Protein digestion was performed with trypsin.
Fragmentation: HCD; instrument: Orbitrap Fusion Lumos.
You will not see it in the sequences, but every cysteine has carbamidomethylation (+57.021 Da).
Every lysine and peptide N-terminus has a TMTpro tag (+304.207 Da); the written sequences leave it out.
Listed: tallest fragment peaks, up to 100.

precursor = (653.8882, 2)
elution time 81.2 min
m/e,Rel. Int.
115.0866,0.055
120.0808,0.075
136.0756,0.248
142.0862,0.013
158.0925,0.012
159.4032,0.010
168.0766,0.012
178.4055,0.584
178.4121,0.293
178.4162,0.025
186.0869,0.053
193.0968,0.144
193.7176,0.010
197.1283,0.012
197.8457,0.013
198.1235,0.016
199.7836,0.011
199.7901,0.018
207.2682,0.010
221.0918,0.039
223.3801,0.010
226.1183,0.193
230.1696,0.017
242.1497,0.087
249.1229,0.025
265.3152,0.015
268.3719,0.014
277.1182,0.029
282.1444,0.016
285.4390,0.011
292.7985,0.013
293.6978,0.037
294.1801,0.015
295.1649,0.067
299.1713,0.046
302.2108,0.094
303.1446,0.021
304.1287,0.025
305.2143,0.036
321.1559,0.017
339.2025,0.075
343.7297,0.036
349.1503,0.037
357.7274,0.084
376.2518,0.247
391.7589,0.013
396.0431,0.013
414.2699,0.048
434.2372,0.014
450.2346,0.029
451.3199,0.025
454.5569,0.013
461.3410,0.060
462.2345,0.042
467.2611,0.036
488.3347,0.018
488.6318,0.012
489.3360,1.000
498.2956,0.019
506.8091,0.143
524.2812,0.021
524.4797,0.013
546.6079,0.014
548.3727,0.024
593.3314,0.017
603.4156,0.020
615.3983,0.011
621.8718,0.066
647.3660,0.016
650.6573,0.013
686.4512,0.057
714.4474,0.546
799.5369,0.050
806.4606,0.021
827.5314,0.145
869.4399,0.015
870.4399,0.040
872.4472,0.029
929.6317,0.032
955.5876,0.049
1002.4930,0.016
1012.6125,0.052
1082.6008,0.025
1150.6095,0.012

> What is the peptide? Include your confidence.
AIPQLQGYL
Conf.: secure, 99%

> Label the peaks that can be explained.
136.08: immonium Y; 158.09: QG-CO internal; 186.09: QG internal; 193.10: GY-CO internal; 198.12: PQ-CO internal; 221.09: GY internal; 226.12: PQ internal; 242.15: QL internal; 295.16: y2; 299.17: LQG internal; 305.21: tag ion; 339.20: IPQ internal; 349.15: QGY internal; 376.25: b1; 461.34: a2; 462.23: y4-H2O; 467.26: PQLQ internal; 489.34: b2; 524.28: PQLQG internal; 593.33: y5; 686.45: a4; 714.45: b4; 799.54: a5; 827.53: b5; 955.59: b6; 1012.61: b7

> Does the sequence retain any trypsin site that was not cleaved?
It has none.

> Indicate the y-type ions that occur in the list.
y2 and y5.

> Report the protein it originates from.
Large ribosomal subunit protein eL6 (RPL6, Q02878), residues 263 to 271.

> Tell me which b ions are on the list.
b1, b2, b4, b5, b6 and b7.